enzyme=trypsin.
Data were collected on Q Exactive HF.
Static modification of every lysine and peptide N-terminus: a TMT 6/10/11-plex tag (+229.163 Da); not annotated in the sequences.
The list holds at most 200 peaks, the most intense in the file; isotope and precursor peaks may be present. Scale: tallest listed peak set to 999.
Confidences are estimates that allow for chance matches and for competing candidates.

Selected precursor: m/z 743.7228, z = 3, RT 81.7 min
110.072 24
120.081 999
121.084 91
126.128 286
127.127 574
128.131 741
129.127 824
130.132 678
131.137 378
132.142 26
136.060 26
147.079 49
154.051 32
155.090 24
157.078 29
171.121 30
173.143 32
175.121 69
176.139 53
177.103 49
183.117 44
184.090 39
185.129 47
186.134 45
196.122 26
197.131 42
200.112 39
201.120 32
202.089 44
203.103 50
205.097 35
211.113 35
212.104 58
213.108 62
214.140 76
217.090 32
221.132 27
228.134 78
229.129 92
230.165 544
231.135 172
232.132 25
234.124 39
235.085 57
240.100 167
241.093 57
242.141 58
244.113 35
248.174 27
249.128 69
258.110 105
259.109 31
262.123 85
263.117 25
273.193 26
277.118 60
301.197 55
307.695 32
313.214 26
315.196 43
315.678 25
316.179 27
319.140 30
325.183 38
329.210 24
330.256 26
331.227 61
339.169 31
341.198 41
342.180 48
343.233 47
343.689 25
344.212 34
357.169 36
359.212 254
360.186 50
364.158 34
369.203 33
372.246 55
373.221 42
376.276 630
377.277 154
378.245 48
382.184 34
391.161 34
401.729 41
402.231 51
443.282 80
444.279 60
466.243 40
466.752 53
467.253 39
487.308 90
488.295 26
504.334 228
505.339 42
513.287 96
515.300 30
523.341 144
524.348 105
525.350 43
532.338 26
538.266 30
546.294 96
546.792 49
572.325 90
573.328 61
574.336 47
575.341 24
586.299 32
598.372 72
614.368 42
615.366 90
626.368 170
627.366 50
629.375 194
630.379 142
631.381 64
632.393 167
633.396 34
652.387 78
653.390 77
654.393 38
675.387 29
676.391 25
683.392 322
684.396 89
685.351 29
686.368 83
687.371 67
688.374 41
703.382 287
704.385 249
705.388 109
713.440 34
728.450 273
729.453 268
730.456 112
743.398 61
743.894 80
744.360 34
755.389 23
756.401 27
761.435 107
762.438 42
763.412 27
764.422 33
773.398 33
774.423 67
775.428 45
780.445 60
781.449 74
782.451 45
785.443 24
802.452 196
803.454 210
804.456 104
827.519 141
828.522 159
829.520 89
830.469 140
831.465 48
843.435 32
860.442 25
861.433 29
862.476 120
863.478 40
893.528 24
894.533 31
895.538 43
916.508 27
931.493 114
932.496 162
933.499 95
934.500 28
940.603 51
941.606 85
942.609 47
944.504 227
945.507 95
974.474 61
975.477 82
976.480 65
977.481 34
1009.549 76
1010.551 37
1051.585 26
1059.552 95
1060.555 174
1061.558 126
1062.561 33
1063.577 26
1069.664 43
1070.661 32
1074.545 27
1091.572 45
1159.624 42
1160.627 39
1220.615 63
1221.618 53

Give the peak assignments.
376.276 y1+ +K, 504.334 y2+ +Q, 632.393 y3+ +Q, 761.435 y4+ +E, 862.476 y5+ +T, 1009.549 y6+ +F, 359.212 b1+ +E, 513.287 b3+ +PG, 626.368 b4+ +L, 683.392 b5+ +G, 944.504 b7+ +FN, 1091.572 b8+ +F, 1220.615 b9+ +E, 487.308 y2-NH3+, 615.366 y3-NH3+, 1074.545 b8-NH3+, 598.372 a4+, 916.508 a7+, 1063.577 a8+, 228.134 GLG internal, 319.140 GFN internal, 391.161 NFE internal, 586.299 PGLGFN internal, 120.081 imm(F), 126.128 tag reporter, 127.127 tag reporter, 128.131 tag reporter, 129.127 tag reporter, 130.132 tag reporter, 131.137 tag reporter, 121.084 imm(F) isotope, 132.142 tag reporter isotope, 377.277 y1+ isotope, 505.339 y2+ isotope, 633.396 y3+ isotope, 684.396 b5+ isotope, 762.438 y4+ isotope, 863.478 y5+ isotope, 945.507 b7+ isotope, 1010.551 y6+ isotope, 1221.618 b9+ isotope

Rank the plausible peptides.
EPGLGFNFEFTEQQK 0.99
Probable second peptide in the scan: AAAEGGSSNVFSM(+15.99)FDQTQIQEFK [z=4] - 372.246 b2+, 443.282 b3+, 523.341 y2+, 572.325 b4+, 652.387 y3+, 686.368 b6+, 773.398 b7+, 780.445 y4+, 893.528 y5+, 974.474 b9+